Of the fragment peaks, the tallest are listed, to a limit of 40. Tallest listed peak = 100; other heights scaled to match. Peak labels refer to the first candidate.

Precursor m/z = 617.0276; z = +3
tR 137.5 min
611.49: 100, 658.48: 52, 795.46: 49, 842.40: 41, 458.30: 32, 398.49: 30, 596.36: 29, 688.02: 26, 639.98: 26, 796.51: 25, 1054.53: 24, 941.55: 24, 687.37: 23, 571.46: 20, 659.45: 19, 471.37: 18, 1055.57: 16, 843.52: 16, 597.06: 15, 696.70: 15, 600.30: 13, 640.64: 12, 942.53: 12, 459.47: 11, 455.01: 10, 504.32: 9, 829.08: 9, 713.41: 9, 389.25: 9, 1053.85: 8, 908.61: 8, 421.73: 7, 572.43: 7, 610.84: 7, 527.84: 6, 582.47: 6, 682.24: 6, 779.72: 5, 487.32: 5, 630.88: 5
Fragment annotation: 389.25 y7-H2O(2+) | 398.49 y7(2+) | 421.73 b6(2+) | 455.01 y8(2+) | 458.30 y4 | 459.47 y4+i | 471.37 b7(2+) | 487.32 b3 | 504.32 y9(2+) | 527.84 b8(2+) | 571.46 y5 | 572.43 y5+i | 582.47 b4-H2O | 596.36 b9(2+) | 600.30 b4 | 630.88 b10-H2O(2+) | 639.98 b10(2+) | 658.48 y6 | 659.45 y6+i | 682.24 y12(2+) | 687.37 b11-H2O(2+) | 696.70 b11(2+) | 713.41 b5 | 779.72 b13-H2O(2+) | 795.46 y7 | 796.51 y7+i | 829.08 b14-H2O(2+) | 842.40 b6 | 843.52 b6+i | 908.61 y8 | 941.55 b7 | 942.53 b7+i | 1054.53 b8 | 1055.57 b8+i
Candidate sequences:
1) [TMT6plex]-GAEILEVLHSLPSVR: 99%
Modifications: a TMT 6/10/11-plex tag on the N-terminus; Backbone bonds with an ion: 9 of 14; Taxon: Sparus aurata; Order taken from the database: G1-E3, P12-R15

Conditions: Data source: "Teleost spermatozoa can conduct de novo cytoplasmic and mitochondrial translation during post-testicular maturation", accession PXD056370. Sample source (organism): Sparus aurata. The peptides result from digestion with trypsin. MS/MS fragmentation: CID. The fragment scans are low resolution (about ±0.5 m/z).